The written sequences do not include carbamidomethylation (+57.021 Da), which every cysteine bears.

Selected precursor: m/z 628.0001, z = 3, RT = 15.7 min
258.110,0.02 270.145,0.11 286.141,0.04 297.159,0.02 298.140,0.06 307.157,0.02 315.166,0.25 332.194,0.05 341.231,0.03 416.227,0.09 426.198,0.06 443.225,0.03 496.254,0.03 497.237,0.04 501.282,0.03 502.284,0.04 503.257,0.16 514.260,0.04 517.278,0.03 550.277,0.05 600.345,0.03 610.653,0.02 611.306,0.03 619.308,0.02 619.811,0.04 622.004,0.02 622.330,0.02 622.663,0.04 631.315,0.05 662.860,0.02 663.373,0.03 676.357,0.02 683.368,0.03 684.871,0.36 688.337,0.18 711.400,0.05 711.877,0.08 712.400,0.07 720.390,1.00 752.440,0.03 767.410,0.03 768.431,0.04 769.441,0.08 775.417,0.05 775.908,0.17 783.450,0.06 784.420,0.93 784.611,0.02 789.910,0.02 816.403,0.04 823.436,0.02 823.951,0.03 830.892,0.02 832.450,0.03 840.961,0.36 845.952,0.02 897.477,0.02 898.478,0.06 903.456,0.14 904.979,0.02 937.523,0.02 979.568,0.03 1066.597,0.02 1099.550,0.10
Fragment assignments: 297.159: b3-H2O | 298.140: b3-NH3 | 307.157: y6-H2O++ | 315.166: b3 | 341.231: internal ALR | 416.227: y4 | 426.198: b4-NH3 | 443.225: b4 | 496.254: b5-H2O | 497.237: b5-NH3 | 503.257: y5 | 514.260: b5 | 550.277: y11++ | 619.811: y12-NH3++ | 622.004: parent-H2O+++ | 622.330: parent-NH3+++ | 622.663: parent-NH3+++ iso1 | 631.315: y6 | 676.357: y13-NH3++ | 684.871: y13++ | 688.337: y7 | 711.877: y14-NH3++ | 720.390: y14++ | 775.417: y15-H2O++ | 775.908: y15-NH3++ | 783.450: b7 | 784.420: y15++ | 816.403: y8 | 832.450: y16-NH3++ | 840.961: y16++ | 979.568: b9 | 1066.597: b10 | 1099.550: y11
Shortlist:
#1 SNLQALRPVSQGQSGSRP (near certain)
Theoretical neutral mass: 1880.9817 Da
Precursor error: -1.7 ppm
Cleavages seen: 11 of 17
Protein: FHA domain protein (MXAN_1361, Q1DCK5)
Position in protein: 156-173
Protein's organism: Myxococcus xanthus
Peptide ends: one end was not made by the enzyme

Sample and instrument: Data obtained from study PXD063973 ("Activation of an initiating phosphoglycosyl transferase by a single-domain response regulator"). Sample origin: Myxococcus xanthus DK 1622. Cleavage enzyme: trypsin. Recorded with HCD fragmentation (instrument: Orbitrap Exploris 480).